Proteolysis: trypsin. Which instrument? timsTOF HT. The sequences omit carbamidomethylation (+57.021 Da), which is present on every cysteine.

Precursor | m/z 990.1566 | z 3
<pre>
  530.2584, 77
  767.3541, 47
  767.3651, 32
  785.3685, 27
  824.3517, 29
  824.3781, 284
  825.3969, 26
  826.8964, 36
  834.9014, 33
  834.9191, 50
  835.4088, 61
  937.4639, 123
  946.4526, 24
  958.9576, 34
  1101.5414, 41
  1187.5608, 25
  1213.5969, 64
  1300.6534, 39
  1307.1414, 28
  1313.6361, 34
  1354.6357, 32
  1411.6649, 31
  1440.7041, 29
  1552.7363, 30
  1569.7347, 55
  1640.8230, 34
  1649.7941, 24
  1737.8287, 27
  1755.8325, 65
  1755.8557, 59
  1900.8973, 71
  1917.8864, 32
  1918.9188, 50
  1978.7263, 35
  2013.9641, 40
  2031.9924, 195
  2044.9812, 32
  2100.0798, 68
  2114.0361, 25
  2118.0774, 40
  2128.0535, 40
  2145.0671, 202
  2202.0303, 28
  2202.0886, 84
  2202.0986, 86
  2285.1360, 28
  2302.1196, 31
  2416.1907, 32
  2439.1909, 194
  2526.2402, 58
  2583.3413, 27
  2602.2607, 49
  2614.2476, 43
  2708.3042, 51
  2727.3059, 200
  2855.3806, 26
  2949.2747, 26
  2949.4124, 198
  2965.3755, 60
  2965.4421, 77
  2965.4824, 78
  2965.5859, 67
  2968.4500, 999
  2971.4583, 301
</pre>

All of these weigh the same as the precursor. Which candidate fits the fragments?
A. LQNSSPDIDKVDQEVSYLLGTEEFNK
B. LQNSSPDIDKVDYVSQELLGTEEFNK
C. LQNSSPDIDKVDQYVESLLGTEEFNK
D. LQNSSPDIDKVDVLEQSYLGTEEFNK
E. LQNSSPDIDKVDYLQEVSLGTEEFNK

Pick A, LQNSSPDIDKVDQEVSYLLGTEEFNK. Matches among the b and y ions: 25 for A, 18 for B, 19 for C, 18 for D and 17 for E.

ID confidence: 99%
Peak annotations:
mz,ion
2968.45,prec
824.38,y7
2145.07,b19
2727.31,y24
2031.99,b18
2439.19,y21
937.46,y8
2202.09,b20
530.26,b5
1900.90,b17-H2O
1755.83,b16
1213.60,y10
835.41,b15++ M+1
2526.24,y22
1569.73,b14
2708.30,b24
1918.92,b17
767.35,y6
1101.54,b20++
2013.96,b18-H2O
2128.05,b19-NH3
1300.65,y11
834.90,b15++
1354.64,b24++
1411.66,b25++
1552.74,b14-NH3
1440.70,b13
1307.14,y23++
2285.14,b21-H2O
785.37,b14++
1737.83,b16-H2O
2855.38,y25
2114.04,y18